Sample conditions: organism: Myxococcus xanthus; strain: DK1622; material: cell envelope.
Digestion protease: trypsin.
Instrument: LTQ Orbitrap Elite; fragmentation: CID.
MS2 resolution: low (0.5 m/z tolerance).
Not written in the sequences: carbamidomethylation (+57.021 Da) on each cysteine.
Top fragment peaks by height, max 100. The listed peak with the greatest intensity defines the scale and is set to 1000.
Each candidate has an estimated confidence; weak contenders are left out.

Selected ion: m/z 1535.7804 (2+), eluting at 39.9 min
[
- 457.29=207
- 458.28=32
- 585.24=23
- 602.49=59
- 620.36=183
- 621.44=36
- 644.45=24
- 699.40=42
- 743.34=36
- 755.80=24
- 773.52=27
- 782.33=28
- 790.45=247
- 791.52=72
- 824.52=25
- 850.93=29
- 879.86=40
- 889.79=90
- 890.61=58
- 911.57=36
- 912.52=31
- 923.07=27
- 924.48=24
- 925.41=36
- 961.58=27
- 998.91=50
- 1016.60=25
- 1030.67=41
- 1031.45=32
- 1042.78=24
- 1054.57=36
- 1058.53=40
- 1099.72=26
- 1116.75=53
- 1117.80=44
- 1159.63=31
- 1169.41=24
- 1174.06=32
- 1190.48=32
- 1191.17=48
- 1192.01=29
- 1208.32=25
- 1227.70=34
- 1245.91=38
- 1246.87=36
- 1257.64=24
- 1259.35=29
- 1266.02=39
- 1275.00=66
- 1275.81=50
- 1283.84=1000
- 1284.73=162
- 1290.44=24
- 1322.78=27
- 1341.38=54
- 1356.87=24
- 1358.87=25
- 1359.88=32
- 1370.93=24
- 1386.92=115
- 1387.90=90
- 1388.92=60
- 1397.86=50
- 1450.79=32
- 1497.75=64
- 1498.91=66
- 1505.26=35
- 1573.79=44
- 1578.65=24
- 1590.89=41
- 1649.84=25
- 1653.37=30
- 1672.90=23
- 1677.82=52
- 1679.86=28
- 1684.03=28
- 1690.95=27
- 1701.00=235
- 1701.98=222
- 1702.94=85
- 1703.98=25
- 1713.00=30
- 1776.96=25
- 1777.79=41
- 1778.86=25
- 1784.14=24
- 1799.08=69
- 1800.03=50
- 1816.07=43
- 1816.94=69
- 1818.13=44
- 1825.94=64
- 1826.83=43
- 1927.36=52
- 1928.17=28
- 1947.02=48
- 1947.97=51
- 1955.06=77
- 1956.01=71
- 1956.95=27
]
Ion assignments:
- 457.29: y4
- 620.36: y5 +Y
- 790.45: y7 +GL
- 889.79: y8 +V
- 1116.75: y10 +QV
- 1358.87: y12 +IE
- 1701.00: y15 +ADR
- 1816.07: y16 +D
- 1191.17: y21^2
- 1283.84: y23^2 +GQ
- 924.48: b8
- 1825.94: b16
- 1955.06: b17 +E
- 602.49: y5-H2O
- 773.52: y7-NH3
- 1099.72: y10-NH3
- 1684.03: y15-NH3
- 1799.08: y16-NH3
- 743.34: b7-H2O
- 458.28: y4 iso1
- 621.44: y5 iso1
- 791.52: y7 iso1
- 890.61: y8 iso1
- 1117.80: y10 iso1
- 1701.98: y15 iso1
- 1800.03: y16-NH3 iso1
- 1826.83: b16 iso1
- 1956.01: b17 iso1
Best match: IYLDGQAYTTQ[Deamidated]DADRIEQVVGLYPNVK 0.75; else IYLDGQ[Deamidated]AYTTQDADRIEQVVGLYPNVK 0.15
From protein: Protein transporter, outer bacterial membrane secretin (Secretin) family (MXAN_3106, Q1D7R4)
Position in protein: 126-152